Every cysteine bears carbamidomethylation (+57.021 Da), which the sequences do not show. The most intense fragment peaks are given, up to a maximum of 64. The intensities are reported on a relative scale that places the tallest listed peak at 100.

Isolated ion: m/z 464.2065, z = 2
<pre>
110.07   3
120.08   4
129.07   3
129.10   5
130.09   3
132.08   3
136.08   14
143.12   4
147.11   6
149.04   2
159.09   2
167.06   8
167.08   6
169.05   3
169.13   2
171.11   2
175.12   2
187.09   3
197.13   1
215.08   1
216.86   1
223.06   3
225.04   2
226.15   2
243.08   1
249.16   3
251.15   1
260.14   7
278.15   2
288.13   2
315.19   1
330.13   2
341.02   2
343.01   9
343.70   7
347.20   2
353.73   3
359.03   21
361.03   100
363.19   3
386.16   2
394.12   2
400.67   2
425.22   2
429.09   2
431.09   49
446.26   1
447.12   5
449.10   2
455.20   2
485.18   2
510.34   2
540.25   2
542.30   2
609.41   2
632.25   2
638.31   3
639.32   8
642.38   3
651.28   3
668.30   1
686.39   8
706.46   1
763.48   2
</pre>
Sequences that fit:
1. QMQDFMK (high, 90%)
Formula: C39H62N10O12S2
Precursor mass error: -0.6 ppm
Backbone bonds with an ion: 5 of 6
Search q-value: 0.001
Source protein: Mitochondrial import inner membrane translocase subunit (A0A0F7SXV2)
Species: Phaffia rhodozyma
Observed mass: 926.398 Da
Peak assignments:
  147.11 y1
  129.10 y1-H2O
  120.08 imm F
  130.09 y1-NH3
  651.28 y5-NH3
  485.18 b4-H2O
  455.20 prec-H2O++
  278.15 y2
  632.25 b5-H2O
  540.25 y4
  425.22 y3
  668.30 y5
  243.08 b2-NH3
Apparently also in the isolation window: YGPVLHIK (2+), giving y4 510.34, y5 609.41, y6 706.46, y7 763.48

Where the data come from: The sample was sourced from Phaffia rhodozyma. Conditions of this sample: strain: CBS 6938; material: cells; time: 12 h culture; extract: K-ε-GG ubiquitin remnant peptide enrichment. The digest was prepared with trypsin. Setup: Q Exactive HF-X, HCD.